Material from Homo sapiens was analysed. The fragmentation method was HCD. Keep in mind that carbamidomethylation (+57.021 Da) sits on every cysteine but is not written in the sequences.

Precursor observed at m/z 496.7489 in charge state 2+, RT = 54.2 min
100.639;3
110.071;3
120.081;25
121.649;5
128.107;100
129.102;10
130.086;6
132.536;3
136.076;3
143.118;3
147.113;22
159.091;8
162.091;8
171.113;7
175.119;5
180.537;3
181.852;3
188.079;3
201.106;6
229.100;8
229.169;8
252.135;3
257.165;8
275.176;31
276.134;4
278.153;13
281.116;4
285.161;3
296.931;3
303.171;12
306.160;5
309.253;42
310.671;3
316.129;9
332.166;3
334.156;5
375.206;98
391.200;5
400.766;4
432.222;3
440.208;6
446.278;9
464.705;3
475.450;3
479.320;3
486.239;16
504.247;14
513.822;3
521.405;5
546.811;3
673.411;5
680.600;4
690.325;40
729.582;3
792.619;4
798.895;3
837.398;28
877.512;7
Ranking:
- [Acetyl]-LFWEPMK (confidence 0.99)
Chemical formula: C49H69N9O11S
Theoretical neutral mass: 991.4837 Da
Error: -0.5 ppm
Bonds covered: 6 of 6
Residues the ladder does not order: none
Peak identities:
immonium F 120.081
a1 128.107
y1-H2O 129.102
y1-NH3 130.086
y1 147.113
immonium W 159.091
internal PM-CO 201.106
internal PM 229.100
a2 275.176
y2 278.153
b2-H2O 285.161
b2 303.171
internal FW-CO 306.160
internal WE 316.129
internal FW 334.156
y3 375.206
y4-H2O 486.239
y4 504.247
y5 690.325
y6 837.398